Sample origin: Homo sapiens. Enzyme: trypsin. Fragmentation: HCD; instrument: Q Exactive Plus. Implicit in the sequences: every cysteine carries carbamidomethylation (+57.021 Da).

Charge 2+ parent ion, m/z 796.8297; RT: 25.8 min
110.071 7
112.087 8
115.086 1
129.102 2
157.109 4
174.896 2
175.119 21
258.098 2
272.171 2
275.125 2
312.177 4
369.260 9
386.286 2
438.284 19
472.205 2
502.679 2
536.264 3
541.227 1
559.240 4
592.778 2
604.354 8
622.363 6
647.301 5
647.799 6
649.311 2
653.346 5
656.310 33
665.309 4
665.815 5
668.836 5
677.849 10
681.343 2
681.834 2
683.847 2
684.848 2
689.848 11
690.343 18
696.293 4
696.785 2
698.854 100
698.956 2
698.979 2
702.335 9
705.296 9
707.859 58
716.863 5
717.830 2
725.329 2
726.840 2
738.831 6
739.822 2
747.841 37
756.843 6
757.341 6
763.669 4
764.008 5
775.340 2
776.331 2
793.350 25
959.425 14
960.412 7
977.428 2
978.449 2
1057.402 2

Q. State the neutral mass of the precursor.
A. (m/z − 1.00728) × 2 = 1591.645 Da.

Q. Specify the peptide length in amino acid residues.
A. 12 amino acid residues.

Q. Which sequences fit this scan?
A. LVRS(ph)PS(ph)PHSCHR
Conf.: 99%

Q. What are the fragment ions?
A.
| m/z | ion |
|---|---|
| 110.071 | immonium H |
| 112.087 | immonium R-NH3 |
| 157.109 | y1-H2O |
| 175.119 | y1 |
| 312.177 | y2 |
| 369.260 | b3 |
| 438.284 | b4-H3PO4 |
| 472.205 | y3 |
| 541.227 | y4-H2O |
| 559.240 | y4 |
| 696.293 | y5 |
| 702.335 | b6-H3PO4 |
| 747.841 | parent-H3PO4++ |
| 775.340 | y6-H2O |
| 776.331 | y6-NH3 |
| 793.350 | y6 |
| 959.425 | y8-H3PO4 |
| 1057.402 | y8 |

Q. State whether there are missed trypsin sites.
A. 1 skipped, after R3.

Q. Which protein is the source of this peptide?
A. Tumor necrosis factor alpha-induced protein 3 (TNFAIP3, P21580), residues 570 to 581.

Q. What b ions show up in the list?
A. b3.